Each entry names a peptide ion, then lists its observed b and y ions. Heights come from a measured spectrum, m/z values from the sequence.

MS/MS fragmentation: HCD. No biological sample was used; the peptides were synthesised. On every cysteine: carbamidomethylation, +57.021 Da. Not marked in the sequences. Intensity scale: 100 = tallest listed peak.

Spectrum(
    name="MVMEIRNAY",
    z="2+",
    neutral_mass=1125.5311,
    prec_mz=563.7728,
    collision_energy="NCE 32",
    peak_list={
    182.081: (8, "y1"),
    231.116: (25, "b2"),
    253.118: (1, "y2"),
    362.157: (2, "b3"),
    448.718: (1, "y7^2"),
    491.199: (2, "b4"),
    523.262: (7, "y4"),
    636.346: (27, "y5"),
    760.384: (1, "b6"),
    765.389: (29, "y6"),
    874.427: (2, "b7"),
    896.429: (100, "y7"),
    945.464: (2, "b8"),
    995.498: (16, "y8")
}
)

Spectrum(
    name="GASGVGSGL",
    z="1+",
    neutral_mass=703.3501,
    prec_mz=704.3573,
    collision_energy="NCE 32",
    peak_list={
    129.066: (16, "b2"),
    132.102: (8, "y1"),
    189.123: (52, "y2"),
    216.098: (23, "b3"),
    273.119: (100, "b4"),
    276.155: (28, "y3"),
    333.177: (47, "y4"),
    372.188: (94, "b5"),
    429.209: (26, "b6"),
    432.245: (34, "y5"),
    489.267: (22, "y6"),
    516.241: (21, "b7"),
    573.263: (13, "b8"),
    576.299: (24, "y7")
}
)

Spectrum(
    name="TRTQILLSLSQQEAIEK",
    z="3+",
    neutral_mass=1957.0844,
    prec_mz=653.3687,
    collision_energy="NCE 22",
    peak_list={
    147.113: (12, "y1"),
    276.155: (25, "y2"),
    357.219: (19, "b6^2"),
    389.239: (9, "y3"),
    413.761: (28, "b7^2"),
    423.222: (3, "y7^2"),
    457.277: (28, "b8^2"),
    460.277: (13, "y4"),
    466.738: (23, "y8^2"),
    487.262: (3, "b4"),
    513.819: (14, "b9^2"),
    523.280: (11, "y9^2"),
    557.335: (21, "b10^2"),
    566.796: (14, "y10^2"),
    589.319: (22, "y5"),
    600.346: (21, "b5"),
    621.364: (6, "b11^2"),
    623.338: (11, "y11^2"),
    685.394: (11, "b12^2"),
    713.430: (31, "b6"),
    717.378: (52, "y6"),
    749.915: (10, "b13^2"),
    785.433: (18, "b14^2"),
    800.451: (3, "y14^2"),
    826.515: (28, "b7"),
    841.975: (12, "b15^2"),
    845.436: (33, "y7"),
    906.497: (13, "b16^2"),
    913.547: (25, "b8"),
    932.468: (100, "y8"),
    1026.631: (16, "b9"),
    1045.552: (16, "y9"),
    1113.663: (4, "b10"),
    1132.584: (26, "y10"),
    1241.721: (3, "b11"),
    1245.668: (7, "y11")
}
)

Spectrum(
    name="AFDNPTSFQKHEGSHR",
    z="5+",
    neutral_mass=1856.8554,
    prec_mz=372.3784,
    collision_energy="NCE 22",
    peak_list={
    175.119: (11, "y1"),
    219.113: (21, "b2"),
    228.619: (1, "y4^2"),
    241.449: (2, "y6^3"),
    293.141: (2, "y5^2"),
    312.178: (2, "y2"),
    334.140: (12, "b3"),
    361.670: (23, "y6^2"),
    375.856: (20, "y9^3"),
    404.867: (100, "y10^3"),
    425.718: (12, "y7^2"),
    438.550: (26, "y11^3"),
    448.183: (11, "b4"),
    456.231: (16, "y4"),
    470.901: (48, "y12^3"),
    489.747: (17, "y8^2"),
    545.235: (8, "b5"),
    547.257: (2, "y14^3"),
    563.281: (17, "y9^2"),
    585.274: (15, "y5"),
    606.797: (18, "y10^2"),
    657.321: (7, "y11^2"),
    705.847: (2, "y12^2"),
    722.333: (10, "y6")
}
)

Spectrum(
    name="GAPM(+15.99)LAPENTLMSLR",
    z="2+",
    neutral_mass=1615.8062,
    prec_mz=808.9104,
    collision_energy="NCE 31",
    peak_list={
    175.119: (2, "y1"),
    226.119: (1, "b3"),
    288.203: (1, "y2"),
    373.154: (3, "b4"),
    375.235: (1, "y3"),
    486.238: (5, "b5"),
    530.776: (1, "y9^2"),
    557.275: (9, "b6"),
    619.360: (1, "y5"),
    696.355: (1, "y12^2"),
    744.881: (27, "y13^2"),
    834.450: (4, "y7"),
    963.493: (1, "y8"),
    1060.546: (100, "y9"),
    1131.583: (29, "y10"),
    1244.667: (17, "y11"),
    1391.702: (1, "y12")
}
)

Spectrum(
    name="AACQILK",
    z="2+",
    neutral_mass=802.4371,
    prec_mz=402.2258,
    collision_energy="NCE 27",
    peak_list={
    143.081: (36, "b2"),
    147.113: (93, "y1"),
    260.197: (25, "y2"),
    303.112: (15, "b3"),
    331.189: (29, "y5^2"),
    366.707: (19, "y6^2"),
    501.340: (14, "y4"),
    661.370: (100, "y5"),
    732.407: (49, "y6")
}
)

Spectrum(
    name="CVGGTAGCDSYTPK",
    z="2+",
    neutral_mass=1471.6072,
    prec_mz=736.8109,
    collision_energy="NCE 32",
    peak_list={
    147.113: (7, "y1"),
    244.166: (49, "y2"),
    260.106: (49, "b2"),
    317.128: (19, "b3"),
    345.213: (20, "y3"),
    374.149: (5, "b4"),
    435.687: (1, "y7^2"),
    475.197: (3, "b5"),
    508.277: (5, "y4"),
    546.234: (1, "b6"),
    578.751: (1, "y11^2"),
    595.309: (19, "y5"),
    603.255: (1, "b7"),
    710.336: (9, "y6"),
    763.286: (1, "b8"),
    870.366: (10, "y7"),
    878.313: (1, "b9"),
    927.388: (42, "y8"),
    998.425: (34, "y9"),
    1099.472: (11, "y10"),
    1156.494: (18, "y11"),
    1213.515: (100, "y12"),
    1312.584: (3, "y13")
}
)

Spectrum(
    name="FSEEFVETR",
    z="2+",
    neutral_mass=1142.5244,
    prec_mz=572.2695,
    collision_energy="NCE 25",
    peak_list={
    175.119: (6, "y1"),
    235.108: (54, "b2"),
    252.642: (1, "y4^2"),
    276.167: (26, "y2"),
    326.177: (5, "y5^2"),
    364.150: (11, "b3"),
    390.698: (1, "y6^2"),
    405.209: (47, "y3"),
    455.219: (7, "y7^2"),
    493.193: (23, "b4"),
    498.735: (6, "y8^2"),
    504.278: (57, "y4"),
    640.261: (7, "b5"),
    651.346: (86, "y5"),
    739.330: (4, "b6"),
    780.389: (75, "y6"),
    868.372: (2, "b7"),
    909.431: (100, "y7"),
    996.463: (68, "y8")
}
)

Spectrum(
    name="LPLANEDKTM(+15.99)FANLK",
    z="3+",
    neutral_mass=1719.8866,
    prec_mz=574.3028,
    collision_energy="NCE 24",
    peak_list={
    147.113: (7, "y1"),
    211.144: (32, "b2"),
    260.197: (1, "y2"),
    324.228: (10, "b3"),
    395.265: (7, "b4"),
    420.718: (6, "y7^2"),
    445.277: (1, "y4"),
    484.765: (4, "y8^2"),
    491.764: (1, "b9^2"),
    542.279: (12, "y9^2"),
    565.282: (4, "b10^2"),
    592.345: (6, "y5"),
    606.800: (6, "y10^2"),
    638.351: (2, "b6"),
    663.822: (40, "y11^2"),
    699.340: (85, "y12^2"),
    731.356: (4, "b13^2"),
    739.381: (4, "y6"),
    753.378: (3, "b7"),
    755.882: (100, "y13^2"),
    804.409: (69, "y14^2"),
    840.428: (5, "y7"),
    881.473: (4, "b8"),
    968.523: (1, "y8")
}
)

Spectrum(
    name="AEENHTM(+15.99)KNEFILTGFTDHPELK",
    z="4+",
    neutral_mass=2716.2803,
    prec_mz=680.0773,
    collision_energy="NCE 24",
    peak_list={
    147.113: (38, "y1"),
    201.087: (31, "b2"),
    260.197: (100, "y2"),
    312.179: (19, "y5^2"),
    420.217: (18, "y7^2"),
    486.292: (35, "y4"),
    522.261: (35, "y9^2"),
    536.230: (31, "b9^2"),
    572.785: (58, "y10^2"),
    600.751: (69, "b10^2"),
    629.327: (47, "y11^2"),
    630.332: (63, "y16^3"),
    685.869: (41, "y12^2"),
    730.827: (84, "b12^2"),
    738.378: (37, "y6"),
    744.672: (27, "b19^3"),
    759.404: (47, "y13^2"),
    787.369: (72, "b13^2"),
    820.038: (99, "b21^3"),
    839.426: (47, "y7"),
    839.741: (41, "y21^3"),
    857.732: (26, "b22^3"),
    1043.516: (27, "y9")
}
)

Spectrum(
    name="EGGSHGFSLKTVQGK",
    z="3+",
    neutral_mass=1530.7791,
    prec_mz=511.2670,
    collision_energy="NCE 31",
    peak_list={
    147.113: (15, "y1"),
    187.071: (6, "b2"),
    204.134: (24, "y2"),
    244.093: (2, "b3"),
    266.658: (4, "y5^2"),
    330.706: (17, "y6^2"),
    332.193: (19, "y3"),
    430.764: (8, "y8^2"),
    431.261: (22, "y4"),
    468.184: (4, "b5"),
    504.298: (6, "y9^2"),
    532.309: (100, "y5"),
    532.809: (45, "y10^2"),
    600.804: (3, "b12^2"),
    601.338: (34, "y11^2"),
    644.854: (6, "y12^2"),
    660.404: (37, "y6"),
    672.274: (3, "b7"),
    673.365: (19, "y13^2"),
    693.344: (15, "b14^2"),
    701.875: (34, "y14^2"),
    759.306: (9, "b8"),
    773.488: (5, "y7"),
    860.520: (5, "y8"),
    872.390: (9, "b9"),
    1007.588: (3, "y9"),
    1064.610: (4, "y10")
}
)